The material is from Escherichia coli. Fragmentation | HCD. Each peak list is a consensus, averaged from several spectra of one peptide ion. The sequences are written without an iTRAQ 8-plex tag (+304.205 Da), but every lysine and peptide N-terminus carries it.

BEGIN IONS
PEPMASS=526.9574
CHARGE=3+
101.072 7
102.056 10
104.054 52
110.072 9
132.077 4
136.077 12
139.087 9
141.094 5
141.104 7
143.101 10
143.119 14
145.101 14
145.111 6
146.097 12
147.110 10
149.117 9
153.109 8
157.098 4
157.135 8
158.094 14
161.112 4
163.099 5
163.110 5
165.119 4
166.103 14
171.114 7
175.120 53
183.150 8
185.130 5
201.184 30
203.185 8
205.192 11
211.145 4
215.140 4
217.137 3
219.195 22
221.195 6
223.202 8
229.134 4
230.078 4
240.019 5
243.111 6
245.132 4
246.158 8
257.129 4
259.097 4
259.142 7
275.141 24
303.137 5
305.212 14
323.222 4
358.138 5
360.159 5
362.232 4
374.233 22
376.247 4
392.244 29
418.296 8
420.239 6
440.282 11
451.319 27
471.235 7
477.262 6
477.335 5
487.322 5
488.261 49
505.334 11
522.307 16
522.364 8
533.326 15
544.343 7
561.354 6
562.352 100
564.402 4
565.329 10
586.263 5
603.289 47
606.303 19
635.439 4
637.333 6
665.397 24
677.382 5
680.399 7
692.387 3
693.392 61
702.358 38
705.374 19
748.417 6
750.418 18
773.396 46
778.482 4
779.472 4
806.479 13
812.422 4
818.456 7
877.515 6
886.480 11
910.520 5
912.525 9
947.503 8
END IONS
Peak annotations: Q immonium = 101.072; M immonium = 104.054; int(LG-CO) = 143.119; int(LA-CO) = 157.135; y1-NH3 = 158.094; int(LG) = 171.114; y1 = 175.120; int(LA) = 185.130; int(ML-CO) = 217.137; y2-NH3 = 229.134; int(DN) = 230.078; int(NQ) = 243.111; int(ML) = 245.132; y2 = 246.158; tag ion = 305.212; int(DNQ) = 358.138; b1 = 392.244; y4-NH3 = 471.235; a2 = 477.335; b2-H2O = 487.322; y4 = 488.261; b2 = 505.334; b3-H2O = 544.343; b3 = 562.352; y5-NH3 = 586.263; y5 = 603.289; a4 = 665.397; b4 = 693.392; y6 = 702.358; y7 = 773.396; a5 = 778.482; b5 = 806.479; b6 = 877.515; y8 = 886.480
Possible sequences:
1. SLGMLAVDNQAR [near certain, 99%]
Molecular formula: C59[13C]7H115N20[15N]O21S
Calculated monoisotopic mass: 1577.8502 Da
Explained intensity: 53%
Backbone bonds with an ion: 10 of 11
Source protein: Formate dehydrogenase, nitrate-inducible, major subunit (fdnG, P24183)
Location: 183-194
Organism: Escherichia coli
Residues whose order the peaks leave open: N9-Q10